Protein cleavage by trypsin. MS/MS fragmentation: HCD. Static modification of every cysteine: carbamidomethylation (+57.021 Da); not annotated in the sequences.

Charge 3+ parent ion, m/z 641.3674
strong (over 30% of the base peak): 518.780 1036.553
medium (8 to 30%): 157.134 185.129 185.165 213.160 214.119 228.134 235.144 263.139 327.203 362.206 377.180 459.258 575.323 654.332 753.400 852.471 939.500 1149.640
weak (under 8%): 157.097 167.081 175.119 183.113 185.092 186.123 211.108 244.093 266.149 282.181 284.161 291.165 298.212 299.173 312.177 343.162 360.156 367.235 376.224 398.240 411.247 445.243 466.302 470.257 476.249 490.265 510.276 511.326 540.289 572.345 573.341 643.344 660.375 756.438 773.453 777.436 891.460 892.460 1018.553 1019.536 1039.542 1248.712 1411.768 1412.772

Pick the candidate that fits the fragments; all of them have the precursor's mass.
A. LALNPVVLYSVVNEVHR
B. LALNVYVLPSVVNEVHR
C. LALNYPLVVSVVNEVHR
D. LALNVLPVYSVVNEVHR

Best fit: B
Ion types: b and y; matched: 11 for A, 19 for B, 12 for C and 13 for D.

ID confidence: 0.99
Ions assigned: 1036.553 -> y9, 518.780 -> y9++, 263.139 -> int. VY, 753.400 -> y6, 185.129 -> b2, 654.332 -> y5, 1149.640 -> y10, 235.144 -> int. VY-CO, 939.500 -> y8, 157.134 -> a2, 228.134 -> int. LN, 377.180 -> int. NVY, 575.323 -> y10++, 852.471 -> y7, 327.203 -> int. LNV, 214.119 -> int. NV, 186.123 -> int. NV-CO, 175.119 -> y1, 476.249 -> int. NVYV, 1248.712 -> y11, 299.173 -> int. ALN, 411.247 -> y3, 1019.536 -> y9-NH3, 398.240 -> int. ALNV, 312.177 -> y2, 284.161 -> int. PSV, 511.326 -> b5, 185.092 -> int. PS, 266.149 -> int. PSV-H2O, 343.162 -> int. VNE, 1018.553 -> y9-H2O, 540.289 -> y4, 298.212 -> b3, 1412.772 -> y12 isotope, 167.081 -> int. PS-H2O, 470.257 -> y8++, 376.224 -> int. YVL, 1411.768 -> y12, 773.453 -> b7, 244.093 -> int. NE, 490.265 -> int. LNVY, 157.097 -> int. PS-CO
Likely also present: VIVDQINM[Oxidation]VDGFLPASGK (3+), giving 213.160 -> b2, 291.165 -> y3, 362.206 -> y4, 459.258 -> y5, 572.345 -> y6, 891.460 -> y9